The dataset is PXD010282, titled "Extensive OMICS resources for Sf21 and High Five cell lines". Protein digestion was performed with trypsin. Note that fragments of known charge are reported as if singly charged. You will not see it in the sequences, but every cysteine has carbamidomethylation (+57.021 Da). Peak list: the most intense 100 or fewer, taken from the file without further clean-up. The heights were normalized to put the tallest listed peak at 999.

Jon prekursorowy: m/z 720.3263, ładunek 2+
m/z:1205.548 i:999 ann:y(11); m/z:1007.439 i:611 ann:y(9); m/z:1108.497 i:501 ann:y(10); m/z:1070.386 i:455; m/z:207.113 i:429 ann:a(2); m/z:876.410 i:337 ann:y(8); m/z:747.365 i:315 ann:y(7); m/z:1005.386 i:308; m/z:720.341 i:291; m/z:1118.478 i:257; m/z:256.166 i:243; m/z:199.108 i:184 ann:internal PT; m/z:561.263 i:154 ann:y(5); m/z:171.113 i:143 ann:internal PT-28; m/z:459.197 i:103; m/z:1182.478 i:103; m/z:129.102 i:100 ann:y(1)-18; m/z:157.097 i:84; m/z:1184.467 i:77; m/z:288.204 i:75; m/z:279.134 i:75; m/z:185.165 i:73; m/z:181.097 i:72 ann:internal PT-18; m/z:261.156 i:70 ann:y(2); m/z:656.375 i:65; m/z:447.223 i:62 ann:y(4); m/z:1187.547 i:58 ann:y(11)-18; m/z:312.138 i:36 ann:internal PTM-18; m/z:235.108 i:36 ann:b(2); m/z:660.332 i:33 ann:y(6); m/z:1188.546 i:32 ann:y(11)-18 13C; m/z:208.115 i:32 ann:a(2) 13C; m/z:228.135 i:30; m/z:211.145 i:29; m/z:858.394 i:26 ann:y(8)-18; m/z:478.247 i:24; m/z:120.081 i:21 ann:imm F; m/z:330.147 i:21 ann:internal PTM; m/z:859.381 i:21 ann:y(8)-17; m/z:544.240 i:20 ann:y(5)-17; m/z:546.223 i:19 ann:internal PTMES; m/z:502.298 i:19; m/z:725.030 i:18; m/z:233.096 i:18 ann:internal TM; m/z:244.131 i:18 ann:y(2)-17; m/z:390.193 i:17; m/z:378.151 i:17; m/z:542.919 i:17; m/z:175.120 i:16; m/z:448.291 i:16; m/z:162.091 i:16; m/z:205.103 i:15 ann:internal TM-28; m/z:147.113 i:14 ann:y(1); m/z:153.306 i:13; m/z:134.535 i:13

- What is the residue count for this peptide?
  Number of residues: 13.

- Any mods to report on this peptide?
  No, nothing to report.

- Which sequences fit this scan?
  SFPTMESVNGENK
P(correct): 0.99
Runners-up: none